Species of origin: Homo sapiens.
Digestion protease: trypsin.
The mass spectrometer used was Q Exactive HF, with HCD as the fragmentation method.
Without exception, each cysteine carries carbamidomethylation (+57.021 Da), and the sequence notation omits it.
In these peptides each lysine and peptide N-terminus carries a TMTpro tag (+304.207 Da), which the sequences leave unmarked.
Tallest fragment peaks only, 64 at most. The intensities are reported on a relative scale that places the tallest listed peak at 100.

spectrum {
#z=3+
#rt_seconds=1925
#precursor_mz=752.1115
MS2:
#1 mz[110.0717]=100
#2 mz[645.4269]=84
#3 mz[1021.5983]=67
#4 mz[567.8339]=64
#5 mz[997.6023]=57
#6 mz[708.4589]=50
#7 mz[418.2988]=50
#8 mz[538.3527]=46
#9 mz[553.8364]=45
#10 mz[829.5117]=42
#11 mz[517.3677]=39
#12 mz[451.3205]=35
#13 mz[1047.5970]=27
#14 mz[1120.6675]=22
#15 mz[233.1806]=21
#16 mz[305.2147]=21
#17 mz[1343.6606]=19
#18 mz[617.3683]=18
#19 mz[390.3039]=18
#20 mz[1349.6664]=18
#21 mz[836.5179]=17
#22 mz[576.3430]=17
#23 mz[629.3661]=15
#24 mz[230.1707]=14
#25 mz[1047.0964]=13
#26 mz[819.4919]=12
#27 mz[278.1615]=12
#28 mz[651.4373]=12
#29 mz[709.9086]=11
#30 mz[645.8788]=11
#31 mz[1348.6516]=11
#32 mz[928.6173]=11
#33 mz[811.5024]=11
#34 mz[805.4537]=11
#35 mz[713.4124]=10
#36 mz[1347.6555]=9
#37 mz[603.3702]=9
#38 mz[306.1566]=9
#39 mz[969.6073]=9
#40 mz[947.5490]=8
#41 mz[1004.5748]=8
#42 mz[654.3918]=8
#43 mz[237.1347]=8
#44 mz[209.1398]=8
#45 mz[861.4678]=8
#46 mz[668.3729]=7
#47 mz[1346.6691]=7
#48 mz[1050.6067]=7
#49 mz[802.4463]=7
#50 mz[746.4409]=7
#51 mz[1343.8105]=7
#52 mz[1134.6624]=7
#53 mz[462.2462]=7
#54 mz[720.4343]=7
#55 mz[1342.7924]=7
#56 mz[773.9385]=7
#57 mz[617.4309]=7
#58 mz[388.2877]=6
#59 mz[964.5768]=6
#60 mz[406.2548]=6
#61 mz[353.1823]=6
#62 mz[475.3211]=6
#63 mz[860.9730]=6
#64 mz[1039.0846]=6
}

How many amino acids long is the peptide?
Number of residues: 16.

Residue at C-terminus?
Lysine (K)

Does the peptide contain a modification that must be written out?
No reportable modification.

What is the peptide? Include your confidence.
IVQPSPAHVGQQGLSK
Assignment confidence: 99%

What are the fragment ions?
y1 = 451.3205, y2 = 538.3527, y3 = 651.4373, y4 = 708.4589, y5 = 836.5179, y6 = 964.5768, y7 = 1021.5983, y8 = 1120.6675, y9++ = 629.3661, y11++ = 713.4124, y13++ = 805.4537, b1 = 418.2988, b2 = 517.3677, b3 = 645.4269, b5 = 829.5117, b7 = 997.6023, b8 = 1134.6624, b8++ = 567.8339, b9++ = 617.3683, b10++ = 645.8788, b11++ = 709.9086, b12++ = 773.9385, b13++ = 802.4463, y5-NH3 = 819.4919, y6-NH3 = 947.5490, y7-NH3 = 1004.5748, y14-NH3++ = 860.9730, b5-H2O = 811.5024, a1 = 390.3039, a3 = 617.4309, a7 = 969.6073, precursor-NH3+++ = 746.4409, internal-HV-CO = 209.1398, internal-HV = 237.1347, internal-PAH = 306.1566, internal-PSPA = 353.1823, internal-PAHVG = 462.2462, immonium H = 110.0717, cleaved tag = 305.2147, y14-NH3++ M+1 = 861.4678

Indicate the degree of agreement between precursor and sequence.
Theoretical m/z = 752.1103, thus error = +1.6 ppm.

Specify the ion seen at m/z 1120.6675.
m/z 1120.6675 corresponds to y8, i.e. the last 8 residues (VGQQGLSK), charge 1+.

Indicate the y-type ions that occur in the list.
y1, y2, y3, y4, y5, y6, y7, y8, y9, y11 and y13.

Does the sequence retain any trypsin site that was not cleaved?
The peptide contains none.